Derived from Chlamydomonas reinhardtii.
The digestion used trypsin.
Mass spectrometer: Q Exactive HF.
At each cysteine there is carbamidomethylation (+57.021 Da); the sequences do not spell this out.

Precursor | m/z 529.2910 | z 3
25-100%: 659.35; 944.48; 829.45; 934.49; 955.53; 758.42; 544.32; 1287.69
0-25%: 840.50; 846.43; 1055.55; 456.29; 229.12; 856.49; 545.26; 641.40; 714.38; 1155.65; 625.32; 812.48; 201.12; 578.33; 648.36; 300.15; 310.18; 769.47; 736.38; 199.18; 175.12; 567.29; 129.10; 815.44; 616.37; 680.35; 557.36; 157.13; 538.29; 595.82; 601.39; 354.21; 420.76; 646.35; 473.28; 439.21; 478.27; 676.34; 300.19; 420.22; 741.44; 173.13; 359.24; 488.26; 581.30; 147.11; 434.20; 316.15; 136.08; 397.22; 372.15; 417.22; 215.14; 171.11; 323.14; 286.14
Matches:
- IIGM[Oxidation]SIDAQGKPALR (0.90)
Modified residues: oxidation on M4 | Elemental formula: C68H120N20O21S | Calculated monoisotopic mass: 1584.8658 Da | Mass error: -9.2 ppm | Backbone bonds with an ion: 9 of 14 | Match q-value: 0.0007 | Organism: Chlamydomonas reinhardtii | Stretches of unproven order: G3-M4, S5-I6, G10-K11, A13-L14
Marked peaks: 175.12 is y1, 359.24 is y3, 456.29 is y4, 641.40 is y6, 769.47 is y7, 840.50 is y8, 420.76 is y8^2, 955.53 is y9, 478.27 is y9^2, 1155.65 is y11, 578.33 is y11^2, 680.35 is y13^2, 648.36 is y13-64^2, 199.18 is a2